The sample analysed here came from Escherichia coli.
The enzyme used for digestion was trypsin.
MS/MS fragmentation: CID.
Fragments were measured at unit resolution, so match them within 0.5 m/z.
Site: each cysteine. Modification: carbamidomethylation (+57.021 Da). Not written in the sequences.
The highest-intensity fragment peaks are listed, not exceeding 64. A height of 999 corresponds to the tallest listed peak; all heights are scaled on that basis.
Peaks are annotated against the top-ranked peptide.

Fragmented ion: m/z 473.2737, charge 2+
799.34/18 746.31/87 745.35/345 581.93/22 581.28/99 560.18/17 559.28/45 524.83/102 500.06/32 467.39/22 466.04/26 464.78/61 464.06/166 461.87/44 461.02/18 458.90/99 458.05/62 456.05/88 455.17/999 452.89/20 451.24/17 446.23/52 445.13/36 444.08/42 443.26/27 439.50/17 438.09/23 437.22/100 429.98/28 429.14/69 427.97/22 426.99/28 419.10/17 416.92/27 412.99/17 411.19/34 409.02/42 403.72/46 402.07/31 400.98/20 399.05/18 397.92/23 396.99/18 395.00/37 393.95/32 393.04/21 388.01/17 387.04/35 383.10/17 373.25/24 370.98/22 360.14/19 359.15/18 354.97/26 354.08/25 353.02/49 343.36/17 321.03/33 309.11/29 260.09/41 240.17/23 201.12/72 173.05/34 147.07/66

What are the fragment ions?
y1 = 147.07, y2 = 260.09, y4 = 446.23, y5 = 559.28, y6 = 745.35, b2 = 201.12, b3 = 387.04, b4 = 500.06, b7 = 799.34, a2 = 173.05, p-H2O++ = 464.06, y5 M+1 = 560.18, y6 M+1 = 746.31

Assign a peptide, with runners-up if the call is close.
AEWLSVLK (confident, 99%)

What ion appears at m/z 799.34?
The annotation at m/z 799.34 is b7, which stands for the first 7 residues (AEWLSVL), charge 1+.

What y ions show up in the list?
y1, y2, y4, y5 and y6.

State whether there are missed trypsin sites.
Missed sites: 0.

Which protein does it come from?
UPF0294 protein YafD (yafD, P0A8U4), residues 57 to 64.